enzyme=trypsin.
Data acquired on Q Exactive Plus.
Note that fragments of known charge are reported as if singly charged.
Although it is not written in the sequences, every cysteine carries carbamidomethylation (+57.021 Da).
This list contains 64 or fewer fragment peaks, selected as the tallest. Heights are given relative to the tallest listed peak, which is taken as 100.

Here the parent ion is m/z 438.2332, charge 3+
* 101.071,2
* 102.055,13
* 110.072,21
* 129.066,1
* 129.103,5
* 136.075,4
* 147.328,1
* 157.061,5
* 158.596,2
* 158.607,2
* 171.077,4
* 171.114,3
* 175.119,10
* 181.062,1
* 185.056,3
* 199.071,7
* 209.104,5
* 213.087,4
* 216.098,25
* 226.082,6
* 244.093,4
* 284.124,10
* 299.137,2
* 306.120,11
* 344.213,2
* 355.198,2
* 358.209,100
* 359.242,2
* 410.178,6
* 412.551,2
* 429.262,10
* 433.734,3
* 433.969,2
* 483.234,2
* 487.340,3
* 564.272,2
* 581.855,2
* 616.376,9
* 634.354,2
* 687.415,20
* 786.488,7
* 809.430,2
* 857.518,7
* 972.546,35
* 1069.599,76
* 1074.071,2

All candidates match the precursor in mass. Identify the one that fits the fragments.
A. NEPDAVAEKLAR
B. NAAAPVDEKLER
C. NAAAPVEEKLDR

A
Matched b and y ions by option: 12 for A, 1 for B and 1 for C.

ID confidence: very strong, 99%
Peak labels:
E immonium: 102.055
internal-AV: 171.114
y1: 175.119
internal-PD: 213.087
a2: 216.098
b2-H2O: 226.082
b2: 244.093
internal-PDA: 284.124
y6++: 344.213
y3: 359.242
y8++: 429.262
y4: 487.340
y5: 616.376
y6: 687.415
y7: 786.488
y8: 857.518
y9: 972.546
y10: 1069.599